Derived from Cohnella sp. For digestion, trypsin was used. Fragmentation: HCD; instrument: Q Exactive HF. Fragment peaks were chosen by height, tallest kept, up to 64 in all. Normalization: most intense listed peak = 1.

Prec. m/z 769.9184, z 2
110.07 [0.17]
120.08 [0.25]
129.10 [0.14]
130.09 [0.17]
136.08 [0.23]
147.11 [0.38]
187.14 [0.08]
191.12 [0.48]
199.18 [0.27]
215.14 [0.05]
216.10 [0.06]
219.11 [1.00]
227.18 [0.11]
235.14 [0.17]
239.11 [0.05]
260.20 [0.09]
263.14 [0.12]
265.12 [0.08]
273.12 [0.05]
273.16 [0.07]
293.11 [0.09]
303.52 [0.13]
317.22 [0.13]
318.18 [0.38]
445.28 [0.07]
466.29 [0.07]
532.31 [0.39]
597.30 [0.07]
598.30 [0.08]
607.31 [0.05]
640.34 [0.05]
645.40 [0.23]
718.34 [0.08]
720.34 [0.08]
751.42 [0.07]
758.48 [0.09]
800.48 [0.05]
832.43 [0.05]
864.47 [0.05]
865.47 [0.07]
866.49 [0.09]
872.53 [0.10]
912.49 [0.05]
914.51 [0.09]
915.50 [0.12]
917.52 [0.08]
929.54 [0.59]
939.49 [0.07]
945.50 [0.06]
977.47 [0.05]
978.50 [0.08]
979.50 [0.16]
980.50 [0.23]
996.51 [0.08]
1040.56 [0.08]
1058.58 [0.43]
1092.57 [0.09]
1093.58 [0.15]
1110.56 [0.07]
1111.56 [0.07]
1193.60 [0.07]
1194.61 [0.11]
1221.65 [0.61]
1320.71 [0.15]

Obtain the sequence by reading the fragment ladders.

Given a precursor m/z of 769.9184 and a charge of 2+, the neutral mass equals 1537.822 Da.

y fragments, read from the C-terminus, starting with one water and one proton (19.018):
y1 147.11: +128.09 = K
y2 260.20: +113.09 = L/I
y3 317.22: +57.02 = G
y4 445.28: +128.06 = Q
y5 532.31: +87.03 = S
y6 645.40: +113.09 = L/I
y7 758.48: +113.08 = L/I
y8 872.53: +114.05 = N
y9 929.54: +57.01 = G
y10 1058.58: +129.04 = E
y11 1221.65: +163.07 = Y
y12 1320.71: +99.06 = V
Step from the last y ion to MH+: 218.12 = possibly A + F (order not shown)

b ladder, read from the N-terminal end, beginning with a proton (1.007):
b2 219.11: +218.10 = possibly A + F (order not shown)
b3 318.18: +99.07 = V

Putting the steps together: [gap 218.10]VYEGNLLSQGLK. This is not a full sequence. Read L as L or I.

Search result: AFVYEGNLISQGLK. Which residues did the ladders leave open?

The gap of 218.10 is AF, calculated 218.106.
Calculated mass 1537.814 Da; observed 1537.822 Da.

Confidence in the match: very strong, 99%
Assignments:
Imm-F 120.08
y1-H2O 129.10
y1-NH3 130.09
Imm-Y 136.08
y1 147.11
a2 191.12
int LI-CO 199.18
int SQ 216.10
b2 219.11
int LI 227.18
int VY-CO 235.14
y2 260.20
int VY 263.14
int YE-CO 265.12
int SQG 273.12
int YE 293.11
y3 317.22
b3 318.18
y4 445.28
y5 532.31
y6 645.40
y7 758.48
y8 872.53
y9 929.54
y10 1058.58
y11 1221.65
y12 1320.71